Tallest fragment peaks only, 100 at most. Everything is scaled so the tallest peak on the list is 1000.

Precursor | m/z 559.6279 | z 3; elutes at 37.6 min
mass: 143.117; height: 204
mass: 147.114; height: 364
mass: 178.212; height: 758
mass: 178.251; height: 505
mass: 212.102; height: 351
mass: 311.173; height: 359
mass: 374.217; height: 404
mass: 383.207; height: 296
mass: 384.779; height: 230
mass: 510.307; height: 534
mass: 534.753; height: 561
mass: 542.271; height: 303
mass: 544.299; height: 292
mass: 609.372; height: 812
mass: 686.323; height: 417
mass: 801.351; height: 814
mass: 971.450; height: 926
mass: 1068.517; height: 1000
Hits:
- GLKPNVPGIDNFYDK (90%)
Source protein: Uncharacterized protein (I4F81_010933, A0ACC3CFA3)
Location: 826-840
Observed mass: 1675.862 Da
Order taken from the database: G1-N5, G8-I9, N11-D14
Identified fragments:
a2	143.12
y1	147.11
internal-PNV	311.17
b5	510.31
y9^2	534.75
b11-H2O^2	544.30
b6	609.37
y5	686.32
y6	801.35
y8	971.45
y9	1068.52

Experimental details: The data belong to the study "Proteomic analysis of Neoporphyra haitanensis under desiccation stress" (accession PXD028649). Source species: Pyropia haitanensis. The study asks how the intertidal red alga Neoporphyra haitanensis responds at the protein level to desiccation and rehydration cycling. Thalli were air-dried to set relative water contents and then rehydrated. These runs compare fully hydrated thalli with thalli dried to 5% relative water content, using label-free proteomics. Recorded for this sample: material: thalli; treatment: hydrated (control). The digestion used trypsin. The instrument was Orbitrap Fusion Lumos, and the fragmentation method was HCD.